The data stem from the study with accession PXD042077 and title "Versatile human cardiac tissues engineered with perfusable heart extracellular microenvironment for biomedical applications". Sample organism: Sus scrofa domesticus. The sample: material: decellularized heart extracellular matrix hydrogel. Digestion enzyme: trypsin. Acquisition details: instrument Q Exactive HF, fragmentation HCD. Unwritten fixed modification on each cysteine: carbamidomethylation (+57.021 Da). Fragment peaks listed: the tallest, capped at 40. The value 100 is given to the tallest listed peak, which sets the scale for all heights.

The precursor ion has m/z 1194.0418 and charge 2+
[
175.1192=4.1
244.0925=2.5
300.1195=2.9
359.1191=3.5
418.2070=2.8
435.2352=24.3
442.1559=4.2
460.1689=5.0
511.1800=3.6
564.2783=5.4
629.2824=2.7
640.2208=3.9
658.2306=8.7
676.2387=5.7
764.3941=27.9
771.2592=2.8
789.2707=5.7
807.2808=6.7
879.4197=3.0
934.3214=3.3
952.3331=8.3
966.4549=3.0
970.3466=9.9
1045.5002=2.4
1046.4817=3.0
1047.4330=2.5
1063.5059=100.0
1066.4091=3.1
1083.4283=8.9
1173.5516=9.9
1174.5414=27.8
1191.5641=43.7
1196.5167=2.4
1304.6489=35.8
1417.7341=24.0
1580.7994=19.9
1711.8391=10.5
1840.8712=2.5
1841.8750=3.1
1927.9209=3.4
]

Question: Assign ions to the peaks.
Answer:
175.1192  y1
244.0925  internal GGE
300.1195  internal PSD
359.1191  b4
418.2070  y3-NH3
435.2352  y3
442.1559  b5-H2O
460.1689  b5
564.2783  y4
629.2824  internal PSDSIE
658.2306  b7-H2O
676.2387  b7
764.3941  y6
789.2707  b8-H2O
807.2808  b8
879.4197  y7
952.3331  b9-H2O
966.4549  y8
970.3466  b9
1045.5002  y9-H2O
1046.4817  y9-NH3
1063.5059  y9
1066.4091  b10-NH3
1083.4283  b10
1173.5516  y10-H2O
1174.5414  y10-NH3
1191.5641  y10
1196.5167  b11
1304.6489  y11
1417.7341  y12
1580.7994  y13
1711.8391  y14
1840.8712  y15
1841.8750  y15 iso1
1927.9209  y16

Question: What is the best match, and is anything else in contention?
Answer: N[Deamidated]GGETSEMYLIQPSDSIEPYR
Assignment confidence: high

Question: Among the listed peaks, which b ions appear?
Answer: b4, b5, b7, b8, b9, b10 and b11.

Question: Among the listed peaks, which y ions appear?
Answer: y1, y3, y4, y6, y7, y8, y9, y10, y11, y12, y13, y14, y15 and y16.

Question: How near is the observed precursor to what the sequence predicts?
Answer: Calc. m/z 1194.0390, error +2.3 ppm.